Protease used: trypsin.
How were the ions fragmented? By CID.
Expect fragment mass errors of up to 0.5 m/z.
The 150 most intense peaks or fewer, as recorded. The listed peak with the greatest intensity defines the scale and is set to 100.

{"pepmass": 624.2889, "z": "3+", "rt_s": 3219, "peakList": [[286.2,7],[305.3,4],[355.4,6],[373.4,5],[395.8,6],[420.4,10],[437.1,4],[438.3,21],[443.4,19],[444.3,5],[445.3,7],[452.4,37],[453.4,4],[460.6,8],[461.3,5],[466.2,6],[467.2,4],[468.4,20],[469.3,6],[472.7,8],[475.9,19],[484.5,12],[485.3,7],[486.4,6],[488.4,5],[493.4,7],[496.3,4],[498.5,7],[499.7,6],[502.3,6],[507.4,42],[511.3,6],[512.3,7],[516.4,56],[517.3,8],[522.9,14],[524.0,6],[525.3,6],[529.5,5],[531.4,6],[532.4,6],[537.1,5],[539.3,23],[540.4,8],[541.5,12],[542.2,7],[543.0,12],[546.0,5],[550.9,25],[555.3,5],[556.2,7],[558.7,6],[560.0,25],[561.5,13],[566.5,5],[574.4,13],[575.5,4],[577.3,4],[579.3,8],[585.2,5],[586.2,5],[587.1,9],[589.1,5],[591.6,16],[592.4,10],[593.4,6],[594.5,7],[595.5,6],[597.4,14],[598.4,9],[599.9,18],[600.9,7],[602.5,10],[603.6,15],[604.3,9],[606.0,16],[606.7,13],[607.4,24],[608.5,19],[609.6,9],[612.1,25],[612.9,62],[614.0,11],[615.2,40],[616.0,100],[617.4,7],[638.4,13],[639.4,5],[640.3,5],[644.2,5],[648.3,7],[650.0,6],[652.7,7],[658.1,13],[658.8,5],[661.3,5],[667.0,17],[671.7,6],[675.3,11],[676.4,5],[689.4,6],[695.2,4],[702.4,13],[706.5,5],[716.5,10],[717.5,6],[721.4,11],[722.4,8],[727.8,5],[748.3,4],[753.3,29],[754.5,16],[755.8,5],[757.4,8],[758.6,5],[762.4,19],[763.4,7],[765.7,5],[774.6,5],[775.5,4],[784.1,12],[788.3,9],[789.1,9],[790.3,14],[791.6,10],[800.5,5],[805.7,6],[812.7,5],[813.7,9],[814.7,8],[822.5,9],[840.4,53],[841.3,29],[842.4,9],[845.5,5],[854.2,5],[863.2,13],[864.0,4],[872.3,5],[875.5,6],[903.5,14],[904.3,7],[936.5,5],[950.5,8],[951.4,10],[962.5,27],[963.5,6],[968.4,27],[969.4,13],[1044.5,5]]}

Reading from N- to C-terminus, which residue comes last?
Lysine, symbol K.

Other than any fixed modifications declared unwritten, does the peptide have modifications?
Yes. To report: oxidation on M5.

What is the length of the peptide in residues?
Peptide length = 16 residues.

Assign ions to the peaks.
- y4, 468.4
- y5 +A, 539.3
- y6 +V, 638.4
- y7 +D, 753.3
- y8 +S, 840.4
- y9 +Q, 968.4
- y10²⁺ +L, 541.5
- y11²⁺ +E, 606.0
- b5, 661.3
- b6 +E, 790.3
- b7 +L, 903.5
- b7²⁺, 452.4
- b8²⁺ +Q, 516.4
- b9²⁺ +S, 560.0
- b11²⁺ +DV, 667.0
- b12²⁺ +A, 702.4
- b13²⁺ +Y, 784.1
- b8-H2O²⁺, 507.4
- y4 13C, 469.3
- y5 13C, 540.4
- y6 13C, 639.4
- y7 13C, 754.5
- y8 13C, 841.3
- b7 13C, 904.3
- y9 13C, 969.4

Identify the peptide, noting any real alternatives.
TFHQM(ox)ELQSDVAYGTK, probability 0.90